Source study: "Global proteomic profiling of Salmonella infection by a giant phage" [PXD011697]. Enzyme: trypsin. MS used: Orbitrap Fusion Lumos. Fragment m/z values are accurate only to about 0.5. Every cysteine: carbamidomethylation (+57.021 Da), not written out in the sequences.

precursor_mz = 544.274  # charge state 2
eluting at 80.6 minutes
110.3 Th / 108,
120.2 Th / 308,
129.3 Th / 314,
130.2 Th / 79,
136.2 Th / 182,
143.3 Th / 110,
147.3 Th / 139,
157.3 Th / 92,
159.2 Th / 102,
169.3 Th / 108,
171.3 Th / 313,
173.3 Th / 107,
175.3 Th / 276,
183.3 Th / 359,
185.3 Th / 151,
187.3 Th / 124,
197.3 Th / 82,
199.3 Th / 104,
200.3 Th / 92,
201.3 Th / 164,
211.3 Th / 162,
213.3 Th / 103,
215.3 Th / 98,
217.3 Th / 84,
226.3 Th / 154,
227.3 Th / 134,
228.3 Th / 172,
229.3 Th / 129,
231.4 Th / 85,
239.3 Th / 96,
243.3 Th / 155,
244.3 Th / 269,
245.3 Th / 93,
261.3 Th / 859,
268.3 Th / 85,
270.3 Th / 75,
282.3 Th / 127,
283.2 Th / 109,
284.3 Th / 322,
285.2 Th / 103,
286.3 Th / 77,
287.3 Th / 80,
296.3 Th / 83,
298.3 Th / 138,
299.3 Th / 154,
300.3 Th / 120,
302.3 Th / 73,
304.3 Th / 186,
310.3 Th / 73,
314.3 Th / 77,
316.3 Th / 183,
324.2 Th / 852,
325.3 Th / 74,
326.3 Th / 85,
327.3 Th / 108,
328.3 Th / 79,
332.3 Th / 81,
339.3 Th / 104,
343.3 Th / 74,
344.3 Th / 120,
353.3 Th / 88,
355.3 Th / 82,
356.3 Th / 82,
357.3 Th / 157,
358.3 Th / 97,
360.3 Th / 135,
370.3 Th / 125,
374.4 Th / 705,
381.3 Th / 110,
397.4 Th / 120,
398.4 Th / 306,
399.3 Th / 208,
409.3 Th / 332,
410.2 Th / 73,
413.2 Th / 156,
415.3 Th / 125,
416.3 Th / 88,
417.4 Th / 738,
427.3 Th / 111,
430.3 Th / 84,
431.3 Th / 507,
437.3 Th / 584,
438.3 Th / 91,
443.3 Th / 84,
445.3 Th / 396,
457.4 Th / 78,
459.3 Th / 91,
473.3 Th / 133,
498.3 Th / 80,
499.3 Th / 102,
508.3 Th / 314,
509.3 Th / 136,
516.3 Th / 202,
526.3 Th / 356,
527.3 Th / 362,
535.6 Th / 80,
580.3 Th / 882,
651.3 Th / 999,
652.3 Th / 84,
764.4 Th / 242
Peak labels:
175.3: y1+
304.3: y2+
417.4: y3+
580.3: y4+
651.3: y5+
764.4: y6+
431.3: y7++
324.2: b3+
437.3: b4+
508.3: b5+
296.3: a3+
535.6: prec-H2O++
136.2: immonium Y
438.3: b4+ isotope
509.3: b5+ isotope
652.3: y5+ isotope
Interpretation: [-17.0265]-QDPLAYLER (0.99)
Elemental formula: C49H74N12O16
Backbone bonds with an ion: 7 of 8
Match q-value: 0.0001
Stretches of unproven order: Q1-D2